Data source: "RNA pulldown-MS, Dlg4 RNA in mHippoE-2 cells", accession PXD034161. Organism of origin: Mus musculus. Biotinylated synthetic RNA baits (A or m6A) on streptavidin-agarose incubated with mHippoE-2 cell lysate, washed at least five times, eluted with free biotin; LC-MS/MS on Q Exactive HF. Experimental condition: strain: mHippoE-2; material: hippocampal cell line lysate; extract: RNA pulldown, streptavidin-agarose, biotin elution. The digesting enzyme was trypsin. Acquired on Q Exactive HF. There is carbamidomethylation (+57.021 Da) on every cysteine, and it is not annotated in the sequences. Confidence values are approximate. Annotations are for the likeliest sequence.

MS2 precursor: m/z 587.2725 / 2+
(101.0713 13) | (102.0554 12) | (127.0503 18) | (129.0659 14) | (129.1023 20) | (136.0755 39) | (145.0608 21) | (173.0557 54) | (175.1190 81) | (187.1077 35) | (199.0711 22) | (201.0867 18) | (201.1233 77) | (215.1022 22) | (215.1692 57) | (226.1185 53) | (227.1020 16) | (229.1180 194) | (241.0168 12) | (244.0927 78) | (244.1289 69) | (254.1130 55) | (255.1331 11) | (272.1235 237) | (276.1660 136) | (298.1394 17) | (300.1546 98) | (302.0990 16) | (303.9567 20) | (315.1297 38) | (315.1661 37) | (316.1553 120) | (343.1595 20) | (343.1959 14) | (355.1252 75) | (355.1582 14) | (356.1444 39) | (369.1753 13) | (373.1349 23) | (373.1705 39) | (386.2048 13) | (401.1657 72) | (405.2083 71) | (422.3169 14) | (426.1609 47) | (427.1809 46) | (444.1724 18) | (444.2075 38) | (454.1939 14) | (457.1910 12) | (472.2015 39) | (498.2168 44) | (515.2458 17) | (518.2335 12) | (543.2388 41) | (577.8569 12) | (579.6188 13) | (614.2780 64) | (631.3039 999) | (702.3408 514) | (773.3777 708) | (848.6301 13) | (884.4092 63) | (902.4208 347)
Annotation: 175.1190 y1 +R | 276.1660 y2 +T | 405.2083 y3 +E | 631.3039 y5 +PE | 316.1553 y5^2+ | 702.3408 y6 +A | 773.3777 y7 +A | 902.4208 y8 +E | 173.0557 b2 +GD | 272.1235 b3 +V | 401.1657 b4 +E | 472.2015 b5 +A | 543.2388 b6 +A | 614.2780 y5-NH3 | 343.1595 y6-NH3^2+ | 884.4092 y8-H2O | 254.1130 b3-H2O | 454.1939 b5-H2O | 145.0608 a2 | 244.1289 a3 | 373.1705 a4 | 444.2075 a5 | 515.2458 a6 | 187.1077 internal DV-CO | 201.0867 internal EA | 201.1233 internal VE-CO | 215.1022 internal DV | 227.1020 internal PE | 229.1180 internal VE | 298.1394 internal APE | 300.1546 internal VEA | 356.1444 internal PEE | 369.1753 internal EAAP | 427.1809 internal APEE | 457.1910 internal PEET | 102.0554 Imm-E
Shortlist:
#1 GDVEAAPEETR (prob. 99%)
Monoisotopic mass: 1172.5309 Da
Matched intensity: 85%
Backbone bonds with an ion: 8 of 10
Protein match: ATP-dependent DNA helicase Q4 (Recql4, Q75NR7)
Location: 29-39
Taxon: Mus musculus